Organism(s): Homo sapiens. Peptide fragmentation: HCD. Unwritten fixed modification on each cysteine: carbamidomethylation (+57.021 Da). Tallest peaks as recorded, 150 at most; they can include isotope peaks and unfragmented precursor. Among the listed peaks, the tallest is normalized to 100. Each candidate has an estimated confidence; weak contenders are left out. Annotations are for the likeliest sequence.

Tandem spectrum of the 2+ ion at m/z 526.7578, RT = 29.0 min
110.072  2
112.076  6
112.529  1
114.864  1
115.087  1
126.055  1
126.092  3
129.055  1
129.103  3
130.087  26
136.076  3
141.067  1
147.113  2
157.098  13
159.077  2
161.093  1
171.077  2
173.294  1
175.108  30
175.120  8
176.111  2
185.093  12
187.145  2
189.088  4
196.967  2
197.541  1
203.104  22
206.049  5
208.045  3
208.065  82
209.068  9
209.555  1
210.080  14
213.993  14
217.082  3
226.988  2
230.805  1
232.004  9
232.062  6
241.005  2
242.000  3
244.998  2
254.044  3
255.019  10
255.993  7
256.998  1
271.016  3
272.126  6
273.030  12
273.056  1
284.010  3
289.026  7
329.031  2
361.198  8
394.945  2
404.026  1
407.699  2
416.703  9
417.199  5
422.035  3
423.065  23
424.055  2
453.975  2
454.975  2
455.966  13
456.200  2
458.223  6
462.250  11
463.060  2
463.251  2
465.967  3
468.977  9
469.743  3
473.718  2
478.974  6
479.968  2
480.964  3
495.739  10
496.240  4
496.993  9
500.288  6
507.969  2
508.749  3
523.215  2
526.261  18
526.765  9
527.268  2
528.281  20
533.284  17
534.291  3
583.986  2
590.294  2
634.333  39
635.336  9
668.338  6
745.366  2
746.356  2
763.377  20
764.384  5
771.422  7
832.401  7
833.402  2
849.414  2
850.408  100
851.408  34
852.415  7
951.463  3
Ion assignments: y1 +R (175.12), y2 +W (361.20), y3 +T (462.25), y4 +A (533.28), y5 +T (634.33), y6 +E (763.38), y7 +S (850.41), y8 +T (951.46), b2 +TT (203.10), y6-H2O (745.37), y6-NH3 (746.36), y7-H2O (832.40), y7-H2O++ (416.70), y7-NH3++ (417.20), b2-H2O (185.09), b3-H2O (272.13), a2 (175.11), internal TS-CO (161.09), internal TS-H2O (171.08), internal TS (189.09), internal SE (217.08), a2 13C (176.11), y3 13C (463.25), y4 13C (534.29), y5 13C (635.34), y6 13C (764.38), y7-H2O 13C (833.40), y7 13C (851.41), y7 13C2 (852.42)
Best hit: TTSETATWR
Confidence: high
Modified residues: none; Chemical formula: C44H69N13O17; Calculated monoisotopic mass: 1051.4934 Da; Intensity explained: 45%; Bonds covered: 8 of 8; Species: Homo sapiens; Observed mass: 1051.501 Da